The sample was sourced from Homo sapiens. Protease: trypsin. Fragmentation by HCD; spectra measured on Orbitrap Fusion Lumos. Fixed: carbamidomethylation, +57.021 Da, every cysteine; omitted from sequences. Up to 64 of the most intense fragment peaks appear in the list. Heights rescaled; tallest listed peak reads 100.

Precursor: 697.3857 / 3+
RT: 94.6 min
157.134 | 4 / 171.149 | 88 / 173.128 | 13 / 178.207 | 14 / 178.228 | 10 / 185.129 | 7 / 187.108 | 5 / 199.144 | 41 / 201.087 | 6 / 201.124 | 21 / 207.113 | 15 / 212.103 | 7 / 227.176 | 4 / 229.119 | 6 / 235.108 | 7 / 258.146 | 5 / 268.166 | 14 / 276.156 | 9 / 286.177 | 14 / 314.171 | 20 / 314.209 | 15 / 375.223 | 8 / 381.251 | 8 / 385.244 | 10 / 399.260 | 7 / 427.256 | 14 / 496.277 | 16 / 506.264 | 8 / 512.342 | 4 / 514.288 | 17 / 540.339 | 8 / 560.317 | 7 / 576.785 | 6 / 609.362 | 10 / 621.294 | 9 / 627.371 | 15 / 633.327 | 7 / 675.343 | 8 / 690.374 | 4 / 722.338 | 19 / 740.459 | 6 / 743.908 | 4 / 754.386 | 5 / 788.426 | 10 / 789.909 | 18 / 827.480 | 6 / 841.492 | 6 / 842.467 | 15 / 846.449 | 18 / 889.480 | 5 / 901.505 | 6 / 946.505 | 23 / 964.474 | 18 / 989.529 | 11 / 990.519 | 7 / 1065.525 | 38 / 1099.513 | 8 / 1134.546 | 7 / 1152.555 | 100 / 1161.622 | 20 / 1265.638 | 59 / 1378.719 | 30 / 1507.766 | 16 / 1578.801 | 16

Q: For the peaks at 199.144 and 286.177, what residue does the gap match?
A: Spacing 87.033 -> serine (S), residue mass 87.032.

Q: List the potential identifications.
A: VVSIIAELLSTK(gg)TDMVEK [confident, 99%]

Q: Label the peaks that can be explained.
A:
internal IA-CO	157.134
a2	171.149
internal SI-CO	173.128
internal IA	185.129
internal VS	187.108
b2	199.144
internal AE	201.087
internal SI	201.124
internal II	227.176
internal VE	229.119
y2-H2O	258.146
b3-H2O	268.166
y2	276.156
b3	286.177
internal IAE	314.171
internal SII	314.209
y3	375.223
b4-H2O	381.251
internal SIIA	385.244
b4	399.260
internal IIAE	427.256
y4	506.264
b5	512.342
y9++	576.785
y5	621.294
y10++	633.327
y6	722.338
y12++	754.386
y13++	789.909
y14++	846.449
y16++	946.505
y7	964.474
y8	1065.525
y9-H2O	1134.546
y9	1152.555
y10	1265.638
y11	1378.719
y12	1507.766
y13	1578.801